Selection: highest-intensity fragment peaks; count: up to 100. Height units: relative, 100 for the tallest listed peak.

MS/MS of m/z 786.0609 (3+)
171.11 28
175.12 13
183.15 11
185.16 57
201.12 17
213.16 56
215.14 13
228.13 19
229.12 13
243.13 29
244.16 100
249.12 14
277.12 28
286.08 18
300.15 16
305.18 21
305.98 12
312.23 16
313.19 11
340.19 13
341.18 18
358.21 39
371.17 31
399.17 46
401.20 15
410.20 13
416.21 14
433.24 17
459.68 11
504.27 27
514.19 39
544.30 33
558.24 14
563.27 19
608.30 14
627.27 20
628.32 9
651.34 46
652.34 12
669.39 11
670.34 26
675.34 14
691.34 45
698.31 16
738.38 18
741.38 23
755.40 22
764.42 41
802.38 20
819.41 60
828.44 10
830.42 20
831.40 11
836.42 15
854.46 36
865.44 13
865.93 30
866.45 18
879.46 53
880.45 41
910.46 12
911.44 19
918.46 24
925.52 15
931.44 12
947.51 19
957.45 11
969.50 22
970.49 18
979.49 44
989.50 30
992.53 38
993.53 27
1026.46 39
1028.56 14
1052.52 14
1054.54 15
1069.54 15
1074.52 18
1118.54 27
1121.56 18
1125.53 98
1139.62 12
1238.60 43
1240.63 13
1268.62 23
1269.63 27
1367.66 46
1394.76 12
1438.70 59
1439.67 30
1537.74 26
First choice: C[+39.9949]AAIDLAGRDVLEAVQM[+15.9949]SVNPK [70%]; or none of these [30%]
Observed mass: 2355.161 Da
Ions assigned: 244.16 (y2+ +PK), 358.21 (y3+ +N), 544.30 (y5+ +SV), 691.34 (y6+ +M[+15.9949]), 819.41 (y7+ +Q), 410.20 (y7++), 918.46 (y8+ +V), 989.50 (y9+ +A), 1118.54 (y10+ +E), 865.44 (y16++), 979.49 (y18++ +DL), 286.08 (b3+ +C[+39.9949]AA), 399.17 (b4+ +I), 514.19 (b5+ +D), 627.27 (b6+ +L), 698.31 (b7+ +A), 911.44 (b9+ +GR), 1026.46 (b10+ +D), 1125.53 (b11+ +V), 563.27 (b11++), 1238.60 (b12+ +L), 1367.66 (b13+ +E), 1438.70 (b14+ +A), 1537.74 (b15+ +V), 341.18 (y3-NH3+), 755.40 (y7-CH4SO+), 802.38 (y7-NH3+), 401.20 (y7-H2O++), 970.49 (y18-H2O++), 675.34 (b13-H2O++), 371.17 (a4+), 171.11 (int. AV), 185.16 (int. VL-CO), 201.12 (int. ID-CO), 213.16 (int. VL), 215.14 (int. LE-CO), 228.13 (int. VQ), 229.12 (int. ID), 243.13 (int. LE), 300.15 (int. AID)

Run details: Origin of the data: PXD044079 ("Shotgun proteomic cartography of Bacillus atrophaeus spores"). The material is from Bacillus atrophaeus ATCC 9372. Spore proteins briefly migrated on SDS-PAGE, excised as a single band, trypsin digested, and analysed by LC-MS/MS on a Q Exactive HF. Sample conditions: strain: ATCC 9372; material: spores; extract: SDS-PAGE single band, trypsin digest. The protein sample was treated with trypsin for digestion. These spectra were measured on Q Exactive HF.